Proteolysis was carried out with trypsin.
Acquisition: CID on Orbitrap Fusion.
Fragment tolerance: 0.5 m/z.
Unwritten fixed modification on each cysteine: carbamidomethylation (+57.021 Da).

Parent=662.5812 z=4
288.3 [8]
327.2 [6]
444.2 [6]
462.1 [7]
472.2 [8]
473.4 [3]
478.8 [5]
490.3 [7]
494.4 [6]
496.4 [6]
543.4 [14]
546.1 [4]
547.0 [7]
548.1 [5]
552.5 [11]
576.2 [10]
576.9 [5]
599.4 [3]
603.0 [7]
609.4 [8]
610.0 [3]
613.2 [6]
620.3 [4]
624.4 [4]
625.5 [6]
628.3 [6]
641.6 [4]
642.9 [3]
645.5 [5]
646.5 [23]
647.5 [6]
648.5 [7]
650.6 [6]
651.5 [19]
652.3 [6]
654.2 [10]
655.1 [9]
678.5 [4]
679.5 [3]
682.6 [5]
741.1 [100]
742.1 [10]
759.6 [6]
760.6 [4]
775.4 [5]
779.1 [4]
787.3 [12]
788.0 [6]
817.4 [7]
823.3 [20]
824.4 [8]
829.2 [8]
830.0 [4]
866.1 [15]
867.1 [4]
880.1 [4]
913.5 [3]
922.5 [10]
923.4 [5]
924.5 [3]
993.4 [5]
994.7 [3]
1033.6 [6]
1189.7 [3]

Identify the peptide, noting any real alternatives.
LASREEHPATAEAPGHAFEVWERG
Confidence: 0.99
Competing matches: none found

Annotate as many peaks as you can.
552.5 b16+++; 576.2 b17+++; 609.4 y17+++; 628.3 y5-H2O; 646.5 y5; 647.5 y5 isotope; 678.5 y12++; 682.6 b13++; 741.1 y20+++; 759.6 b15++; 775.4 y6; 823.3 b7; 824.4 b7 isotope; 829.2 y15++; 922.5 y7; 923.4 y7 isotope; 993.4 y8

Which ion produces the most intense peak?
The annotation at m/z 741.1 is y20+++, which stands for the last 20 residues (EEHPATAEAPGHAFEVWERG), charge 3+.

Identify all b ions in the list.
b7, b13, b15, b16 and b17.

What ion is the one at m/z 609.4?
The peak at m/z 609.4 belongs to y17+++, i.e. the last 17 residues (PATAEAPGHAFEVWERG), charge 3+.

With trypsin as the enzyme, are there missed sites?
Missed after R4 and R23; count 2.